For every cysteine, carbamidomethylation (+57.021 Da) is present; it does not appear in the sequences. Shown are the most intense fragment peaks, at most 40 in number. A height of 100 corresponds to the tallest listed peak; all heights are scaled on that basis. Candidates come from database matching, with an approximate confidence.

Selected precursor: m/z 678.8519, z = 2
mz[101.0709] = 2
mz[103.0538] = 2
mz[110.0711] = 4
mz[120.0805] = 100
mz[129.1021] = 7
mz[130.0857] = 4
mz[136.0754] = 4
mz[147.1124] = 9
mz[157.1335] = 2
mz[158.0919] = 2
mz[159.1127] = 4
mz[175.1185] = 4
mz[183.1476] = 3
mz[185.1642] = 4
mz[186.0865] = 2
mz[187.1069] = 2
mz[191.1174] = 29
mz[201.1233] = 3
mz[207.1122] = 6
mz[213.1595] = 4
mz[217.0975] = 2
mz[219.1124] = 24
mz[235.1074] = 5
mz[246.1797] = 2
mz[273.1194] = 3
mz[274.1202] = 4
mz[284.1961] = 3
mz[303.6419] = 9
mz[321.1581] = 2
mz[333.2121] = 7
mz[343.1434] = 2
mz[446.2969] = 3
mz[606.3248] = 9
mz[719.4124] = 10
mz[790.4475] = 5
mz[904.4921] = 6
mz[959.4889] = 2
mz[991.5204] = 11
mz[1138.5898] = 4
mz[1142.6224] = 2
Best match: FAFSNALCLSVK [99%]
Chemical formula: C62H97N15O17S | Error: -1.1 ppm | Intensity explained: 84% | Organism: Homo sapiens | Observed mass: 1355.689 Da | Order not fixed by the main ion series: F1-A2
Peak assignments: y1 +K at 147.11, y2 +V at 246.18, y3 +S at 333.21, y4 +L at 446.30, y5 +C at 606.32, y6 +L at 719.41, y7 +A at 790.45, y8 +N at 904.49, y9 +S at 991.52, y10 +F at 1138.59, b2 +FA at 219.11, y1-H2O at 129.10, y1-NH3 at 130.09, a2 at 191.12, int. NA-CO at 158.09, int. SV-CO at 159.11, int. NA at 186.09, int. SV at 187.11, int. LS at 201.12, int. FS-CO at 207.11, int. FS-H2O at 217.10, int. FS at 235.11, int. SNA at 273.12, int. LC at 274.12, Imm-F at 120.08

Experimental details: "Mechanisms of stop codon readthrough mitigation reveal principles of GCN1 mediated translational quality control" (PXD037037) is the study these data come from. Species in the dataset: Caenorhabditis elegans and Homo sapiens. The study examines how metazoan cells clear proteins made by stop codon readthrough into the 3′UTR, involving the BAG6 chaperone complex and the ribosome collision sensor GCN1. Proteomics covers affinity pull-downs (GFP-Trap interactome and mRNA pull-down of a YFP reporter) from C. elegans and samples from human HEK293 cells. For digestion, trypsin was used. MS2 spectra: HCD, acquired on Q Exactive HF.